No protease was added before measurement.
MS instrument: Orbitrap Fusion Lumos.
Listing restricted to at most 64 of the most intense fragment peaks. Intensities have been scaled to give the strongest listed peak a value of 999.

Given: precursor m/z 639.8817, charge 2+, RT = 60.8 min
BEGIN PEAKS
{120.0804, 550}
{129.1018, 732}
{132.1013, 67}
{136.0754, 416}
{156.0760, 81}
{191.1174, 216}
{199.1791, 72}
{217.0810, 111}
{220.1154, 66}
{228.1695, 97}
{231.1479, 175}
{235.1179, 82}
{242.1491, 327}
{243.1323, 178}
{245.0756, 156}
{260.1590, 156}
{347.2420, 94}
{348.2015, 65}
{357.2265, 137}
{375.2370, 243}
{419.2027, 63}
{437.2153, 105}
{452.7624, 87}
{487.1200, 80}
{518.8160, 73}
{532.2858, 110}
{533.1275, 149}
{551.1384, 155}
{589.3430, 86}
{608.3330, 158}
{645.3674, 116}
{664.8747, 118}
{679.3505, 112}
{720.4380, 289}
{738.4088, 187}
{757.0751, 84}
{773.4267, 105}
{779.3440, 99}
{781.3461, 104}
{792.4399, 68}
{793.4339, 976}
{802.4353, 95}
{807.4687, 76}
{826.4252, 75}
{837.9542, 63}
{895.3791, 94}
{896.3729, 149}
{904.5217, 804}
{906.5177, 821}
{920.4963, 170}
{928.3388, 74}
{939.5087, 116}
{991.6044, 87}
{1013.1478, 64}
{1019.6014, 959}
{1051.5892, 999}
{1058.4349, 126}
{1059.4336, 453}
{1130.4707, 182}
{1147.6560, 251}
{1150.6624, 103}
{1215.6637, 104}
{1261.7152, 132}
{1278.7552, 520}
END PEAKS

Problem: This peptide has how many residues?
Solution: 11 residues long.

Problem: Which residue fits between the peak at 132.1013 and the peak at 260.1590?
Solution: The gap is 128.0577, which matches glutamine (Q), residue mass 128.0586.

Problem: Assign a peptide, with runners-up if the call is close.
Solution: KVFPSPHILQI
P(correct): 99%
Competing matches: none close

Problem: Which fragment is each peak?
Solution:
120.0804  F immonium
132.1013  y1
228.1695  b2
235.1179  internal PH
242.1491  y2-H2O
243.1323  y2-NH3
260.1590  y2
347.2420  a3
348.2015  internal PHI
357.2265  b3-H2O
375.2370  b3
419.2027  internal PSPH
452.7624  y8++
532.2858  internal PSPHI
589.3430  internal PHILQ
645.3674  internal PSPHIL
720.4380  y6
793.4339  b7
807.4687  y7
904.5217  y8
906.5177  b8
991.6044  a9
1019.6014  b9
1051.5892  y9
1147.6560  b10
1150.6624  y10
1278.7552  parent

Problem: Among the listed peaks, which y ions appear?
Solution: y1, y2, y6, y7, y8, y9 and y10.